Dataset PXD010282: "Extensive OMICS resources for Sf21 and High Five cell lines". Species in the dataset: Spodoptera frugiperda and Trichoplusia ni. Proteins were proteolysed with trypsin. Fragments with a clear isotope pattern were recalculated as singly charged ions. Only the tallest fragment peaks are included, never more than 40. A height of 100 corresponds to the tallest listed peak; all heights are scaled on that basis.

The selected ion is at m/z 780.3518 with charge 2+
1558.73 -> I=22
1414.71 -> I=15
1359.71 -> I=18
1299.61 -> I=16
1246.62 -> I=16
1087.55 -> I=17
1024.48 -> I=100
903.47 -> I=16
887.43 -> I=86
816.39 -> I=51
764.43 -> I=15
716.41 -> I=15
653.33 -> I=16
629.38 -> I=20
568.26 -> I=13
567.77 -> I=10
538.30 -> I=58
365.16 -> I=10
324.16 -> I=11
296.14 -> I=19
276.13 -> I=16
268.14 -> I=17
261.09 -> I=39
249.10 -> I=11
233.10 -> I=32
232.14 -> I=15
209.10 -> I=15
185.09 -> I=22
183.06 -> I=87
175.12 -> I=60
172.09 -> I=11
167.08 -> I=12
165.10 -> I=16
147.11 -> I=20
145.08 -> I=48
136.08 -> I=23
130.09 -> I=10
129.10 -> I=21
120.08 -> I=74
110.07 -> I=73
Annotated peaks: 110.07 (imm H); 120.08 (imm F); 136.08 (imm Y); 175.12 (y1); 209.10 (internal-HA); 233.10 (a2); 261.09 (b2); 276.13 (internal-FQ); 538.30 (y4); 567.77 (y9-H2O(2+)); 568.26 (y9-NH3(2+)); 653.33 (y5); 816.39 (y6); 887.43 (y7); 1024.48 (y8); 1299.61 (y10)
Call: EMFQHAYDSYLR (very high, 99%)
Mods: none
Formula: C70H98N18O21S
Error: +1.0 ppm
Bond coverage: 7 of 11
Precursor neutral mass: 1558.689 Da
Order not fixed by the main ion series: E1-M2, F3-Q4, S9-L11